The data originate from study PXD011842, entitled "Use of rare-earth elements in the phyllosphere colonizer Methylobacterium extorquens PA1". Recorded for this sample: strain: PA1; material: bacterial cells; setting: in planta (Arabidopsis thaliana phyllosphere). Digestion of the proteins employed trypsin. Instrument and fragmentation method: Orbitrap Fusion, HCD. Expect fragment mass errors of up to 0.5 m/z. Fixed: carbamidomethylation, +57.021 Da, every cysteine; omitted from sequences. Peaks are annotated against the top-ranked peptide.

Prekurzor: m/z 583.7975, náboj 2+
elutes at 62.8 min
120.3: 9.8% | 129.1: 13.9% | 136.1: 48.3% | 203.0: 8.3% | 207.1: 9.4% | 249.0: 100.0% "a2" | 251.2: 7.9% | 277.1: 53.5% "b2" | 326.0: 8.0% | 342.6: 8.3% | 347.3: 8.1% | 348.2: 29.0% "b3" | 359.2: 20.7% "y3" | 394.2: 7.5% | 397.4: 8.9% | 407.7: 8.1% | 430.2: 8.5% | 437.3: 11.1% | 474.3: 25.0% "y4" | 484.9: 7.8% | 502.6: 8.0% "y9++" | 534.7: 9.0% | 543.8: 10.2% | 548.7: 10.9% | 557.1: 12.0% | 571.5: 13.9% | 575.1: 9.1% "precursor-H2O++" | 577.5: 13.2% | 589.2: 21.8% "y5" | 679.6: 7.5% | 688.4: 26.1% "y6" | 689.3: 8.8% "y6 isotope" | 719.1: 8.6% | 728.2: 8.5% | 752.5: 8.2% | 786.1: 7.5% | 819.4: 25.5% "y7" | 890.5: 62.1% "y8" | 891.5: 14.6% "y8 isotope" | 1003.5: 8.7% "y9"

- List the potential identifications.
  YLAMVDDALR
How sure: 0.99

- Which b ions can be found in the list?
  b2 and b3.

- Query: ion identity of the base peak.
  The ion at m/z 249.0 is a2, corresponding to the first 2 residues (YL), charge 1+, minus CO.

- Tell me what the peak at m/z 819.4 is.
  The peak at m/z 819.4 comes from y7, that is, the last 7 residues (MVDDALR), charge 1+.